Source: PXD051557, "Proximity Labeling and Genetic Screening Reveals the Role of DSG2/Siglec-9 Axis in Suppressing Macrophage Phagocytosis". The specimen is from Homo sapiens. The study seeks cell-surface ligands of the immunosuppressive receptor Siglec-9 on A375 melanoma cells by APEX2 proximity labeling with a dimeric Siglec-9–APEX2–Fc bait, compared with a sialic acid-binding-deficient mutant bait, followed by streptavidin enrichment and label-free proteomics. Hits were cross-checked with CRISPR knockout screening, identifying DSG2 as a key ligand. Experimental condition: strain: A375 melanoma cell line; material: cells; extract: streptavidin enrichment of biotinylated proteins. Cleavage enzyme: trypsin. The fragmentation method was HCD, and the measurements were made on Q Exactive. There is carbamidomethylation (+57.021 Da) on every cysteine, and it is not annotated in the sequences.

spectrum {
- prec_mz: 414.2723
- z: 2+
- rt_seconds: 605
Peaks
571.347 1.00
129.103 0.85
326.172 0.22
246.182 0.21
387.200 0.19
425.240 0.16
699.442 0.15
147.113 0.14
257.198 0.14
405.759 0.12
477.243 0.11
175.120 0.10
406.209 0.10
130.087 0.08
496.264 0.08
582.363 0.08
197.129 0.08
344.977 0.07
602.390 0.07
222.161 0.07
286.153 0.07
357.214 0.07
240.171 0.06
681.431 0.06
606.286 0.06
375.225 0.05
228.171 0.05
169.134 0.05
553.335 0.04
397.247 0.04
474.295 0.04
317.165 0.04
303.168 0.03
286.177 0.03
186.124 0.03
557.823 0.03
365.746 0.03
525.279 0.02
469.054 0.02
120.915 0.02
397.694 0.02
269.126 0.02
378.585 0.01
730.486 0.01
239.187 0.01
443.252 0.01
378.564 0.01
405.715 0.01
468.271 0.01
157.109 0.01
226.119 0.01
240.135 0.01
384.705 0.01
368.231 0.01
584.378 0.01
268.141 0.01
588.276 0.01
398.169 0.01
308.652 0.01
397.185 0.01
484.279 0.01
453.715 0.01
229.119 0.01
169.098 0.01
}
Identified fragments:
* 147.113 = y1
* 246.182 = y2
* 375.225 = y3
* 474.295 = y4
* 571.347 = y5
* 286.177 = y5^2
* 699.442 = y6
* 257.198 = b2
* 582.363 = b5
* 681.431 = b6
* 129.103 = y1-H2O
* 130.087 = y1-NH3
* 228.171 = y2-H2O
* 357.214 = y3-H2O
* 553.335 = y5-H2O
* 239.187 = b2-H2O
* 240.171 = b2-NH3
* 405.759 = precursor-NH3^2
* 169.134 = int. PV-CO
* 197.129 = int. PV
* 229.119 = int. VE
* 326.172 = int. PVE
* 425.240 = int. PVEV
Shortlist:
1. KKPVEVK (near certain)
Molecular formula: C38H70N10O10
Monoisotopic mass: 826.5276 Da
Explained intensity: 72%
Neutral mass: 826.530 Da
Stretches of unproven order: none